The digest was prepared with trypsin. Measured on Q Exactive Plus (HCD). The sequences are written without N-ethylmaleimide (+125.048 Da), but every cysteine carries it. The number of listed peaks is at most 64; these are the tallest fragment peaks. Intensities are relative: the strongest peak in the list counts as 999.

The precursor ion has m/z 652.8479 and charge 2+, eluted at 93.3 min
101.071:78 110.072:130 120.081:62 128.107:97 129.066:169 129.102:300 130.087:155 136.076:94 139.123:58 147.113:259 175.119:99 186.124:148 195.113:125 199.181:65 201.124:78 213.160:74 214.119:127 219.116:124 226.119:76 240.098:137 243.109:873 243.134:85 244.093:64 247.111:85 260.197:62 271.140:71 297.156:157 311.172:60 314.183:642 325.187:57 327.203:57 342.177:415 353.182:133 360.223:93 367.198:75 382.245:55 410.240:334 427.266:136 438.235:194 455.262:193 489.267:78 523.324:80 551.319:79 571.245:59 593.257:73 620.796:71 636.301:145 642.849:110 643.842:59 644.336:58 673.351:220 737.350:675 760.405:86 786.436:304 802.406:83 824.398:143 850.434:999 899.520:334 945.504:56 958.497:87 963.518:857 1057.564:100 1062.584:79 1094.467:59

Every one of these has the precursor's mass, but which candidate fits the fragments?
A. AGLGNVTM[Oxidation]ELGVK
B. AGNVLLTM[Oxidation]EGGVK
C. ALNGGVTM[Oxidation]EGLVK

Which one? B, AGNVLLTM[Oxidation]EGGVK. Matched b and y ions: 2 for A, 12 for B and 1 for C.

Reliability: secure, 99%
Labelled peaks: 101.071 [a2]; 129.066 [b2]; 129.102 [y1-H2O]; 130.087 [y1-NH3]; 147.113 [y1]; 186.124 [int NV-CO]; 213.160 [int VL]; 214.119 [int NV]; 243.109 [b3]; 244.093 [int EGG]; 271.140 [int GNV]; 314.183 [a4]; 327.203 [int NVL]; 342.177 [b4]; 360.223 [y4]; 427.266 [a5]; 438.235 [b5-NH3]; 455.262 [b5]; 489.267 [y5]; 551.319 [b6-NH3]; 636.301 [y6]; 643.842 [precursor-H2O 2+]; 644.336 [precursor-NH3 2+]; 673.351 [y7-CH4SO]; 737.350 [y7]; 786.436 [y8-CH4SO]; 850.434 [y8]; 899.520 [y9-CH4SO]; 945.504 [y9-H2O]; 963.518 [y9]; 1062.584 [y10]